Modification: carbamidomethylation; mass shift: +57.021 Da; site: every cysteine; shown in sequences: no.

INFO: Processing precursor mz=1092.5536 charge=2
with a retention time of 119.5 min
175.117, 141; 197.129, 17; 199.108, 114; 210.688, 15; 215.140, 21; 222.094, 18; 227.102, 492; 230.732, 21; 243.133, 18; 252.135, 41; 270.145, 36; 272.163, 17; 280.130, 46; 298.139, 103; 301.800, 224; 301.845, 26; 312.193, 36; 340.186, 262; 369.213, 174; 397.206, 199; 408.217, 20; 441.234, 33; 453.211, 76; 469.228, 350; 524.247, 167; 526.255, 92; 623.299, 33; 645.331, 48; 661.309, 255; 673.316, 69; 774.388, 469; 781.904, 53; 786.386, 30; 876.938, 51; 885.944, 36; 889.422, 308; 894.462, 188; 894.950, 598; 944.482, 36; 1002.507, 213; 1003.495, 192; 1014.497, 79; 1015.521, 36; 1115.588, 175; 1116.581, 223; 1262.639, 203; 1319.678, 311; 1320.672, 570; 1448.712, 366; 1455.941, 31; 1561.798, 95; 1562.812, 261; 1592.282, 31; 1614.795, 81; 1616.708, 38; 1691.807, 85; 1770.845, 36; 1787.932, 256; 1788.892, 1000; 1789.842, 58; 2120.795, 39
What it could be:
1. [-17.0265]-QSVVPELEGFLLDLHAYDR [99%]
Mods: cyclisation to pyroglutamate on the N-terminus; Calculated monoisotopic mass: 2183.0899 Da; Mass error: +1.3 ppm; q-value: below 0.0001; Organism: Sordaria macrospora; Observed mass: 2183.093 Da
Assignments: 175.117 = y1, 270.145 = a3, 280.130 = b3-H2O, 298.139 = b3, 340.186 = int. PEL, 369.213 = a4, 397.206 = b4, 453.211 = y3, 469.228 = int. PELE, 524.247 = y4, 526.255 = int. PELEG, 623.299 = b6, 661.309 = y5, 673.316 = int. PELEGF, 774.388 = y6, 885.944 = y15-NH3^2+, 889.422 = y7, 894.462 = y15^2+, 1002.507 = y8, 1115.588 = y9, 1262.639 = y10, 1319.678 = y11, 1448.712 = y12, 1561.798 = y13, 1770.845 = y15-NH3, 1787.932 = y15

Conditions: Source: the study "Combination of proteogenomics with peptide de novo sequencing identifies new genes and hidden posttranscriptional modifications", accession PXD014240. Organism of origin: Sordaria macrospora. Recorded for this sample: strain: R19027 (wild type); genotype: wild type; genome: PRJNA391581; material: mycelium; time: 7 days; medium: BMM liquid medium; method: trypsin digestion, pH 8. The proteins had been digested by trypsin.